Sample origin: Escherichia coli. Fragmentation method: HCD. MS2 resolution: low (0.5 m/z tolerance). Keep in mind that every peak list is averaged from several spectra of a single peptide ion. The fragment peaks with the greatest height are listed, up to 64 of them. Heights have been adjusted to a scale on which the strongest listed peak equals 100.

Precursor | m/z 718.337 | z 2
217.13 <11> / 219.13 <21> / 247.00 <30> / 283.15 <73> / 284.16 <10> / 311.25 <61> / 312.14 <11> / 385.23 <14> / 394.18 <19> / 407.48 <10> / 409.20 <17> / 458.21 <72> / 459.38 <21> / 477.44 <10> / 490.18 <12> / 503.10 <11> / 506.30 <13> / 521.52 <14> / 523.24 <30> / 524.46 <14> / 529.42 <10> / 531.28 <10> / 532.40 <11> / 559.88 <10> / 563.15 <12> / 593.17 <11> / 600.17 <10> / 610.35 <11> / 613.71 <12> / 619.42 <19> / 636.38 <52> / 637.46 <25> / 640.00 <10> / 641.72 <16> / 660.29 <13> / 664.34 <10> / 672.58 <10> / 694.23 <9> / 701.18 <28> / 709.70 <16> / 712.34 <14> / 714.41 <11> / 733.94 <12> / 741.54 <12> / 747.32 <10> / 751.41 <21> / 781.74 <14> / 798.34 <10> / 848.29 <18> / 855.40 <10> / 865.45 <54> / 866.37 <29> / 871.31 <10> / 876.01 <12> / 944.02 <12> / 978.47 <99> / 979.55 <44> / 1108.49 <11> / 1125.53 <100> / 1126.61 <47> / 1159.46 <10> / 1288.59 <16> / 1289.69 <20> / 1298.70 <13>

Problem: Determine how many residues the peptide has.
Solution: 11 residues long.

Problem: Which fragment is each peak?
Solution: 409.20: y3+ +FSR, 523.24: y4+ +N, 636.38: y5+ +L, 751.41: y6+ +D, 865.45: y7+ +N, 978.47: y8+ +L, 1125.53: y9+ +F, 1288.59: y10+ +Y, 311.25: b2+ +M(+15.99)Y, 458.21: b3+ +F, 283.15: a2+, 459.38: b3+ M+1, 637.46: y5+ M+1, 866.37: y7+ M+1, 979.55: y8+ M+1, 1126.61: y9+ M+1

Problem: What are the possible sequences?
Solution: {"M(+15.99)YFLNDLNFSR": "99%"}

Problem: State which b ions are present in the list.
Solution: b2 and b3.